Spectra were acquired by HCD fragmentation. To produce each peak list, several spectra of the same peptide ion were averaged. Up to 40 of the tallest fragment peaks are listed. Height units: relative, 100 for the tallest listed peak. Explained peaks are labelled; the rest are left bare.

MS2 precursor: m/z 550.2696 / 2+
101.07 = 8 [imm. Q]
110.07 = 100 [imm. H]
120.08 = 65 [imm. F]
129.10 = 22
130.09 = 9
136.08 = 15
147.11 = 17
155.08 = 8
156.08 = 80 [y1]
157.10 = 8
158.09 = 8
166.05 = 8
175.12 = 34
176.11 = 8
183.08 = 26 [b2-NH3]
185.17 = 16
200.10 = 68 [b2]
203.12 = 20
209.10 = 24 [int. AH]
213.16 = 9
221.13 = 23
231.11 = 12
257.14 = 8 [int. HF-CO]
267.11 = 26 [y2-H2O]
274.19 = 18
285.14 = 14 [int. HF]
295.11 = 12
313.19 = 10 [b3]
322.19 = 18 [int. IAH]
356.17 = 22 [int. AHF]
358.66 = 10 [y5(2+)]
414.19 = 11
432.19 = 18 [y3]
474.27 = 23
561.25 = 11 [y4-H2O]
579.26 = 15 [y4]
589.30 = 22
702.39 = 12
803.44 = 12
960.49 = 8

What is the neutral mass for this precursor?
1098.525 Da = 2 × (m/z − 1.00728).

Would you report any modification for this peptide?
No, none.

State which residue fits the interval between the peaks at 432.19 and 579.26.
The distance between the peaks is 147.07, which fits the residue mass of phenylalanine (F), 147.07.

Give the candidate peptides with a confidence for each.
AQIAHFFEH
Estimated probability: 99%

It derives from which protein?
Inorganic pyrophosphatase (ppa, P0A7A9), residues 133 to 141.

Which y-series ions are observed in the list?
y1, y3, y4 and y5.

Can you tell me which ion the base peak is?
m/z 110.07, ion imm. H, the immonium ion of histidine.

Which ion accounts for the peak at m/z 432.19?
You are looking at y3 at m/z 432.19, which corresponds to the last 3 residues (FEH), charge 1+.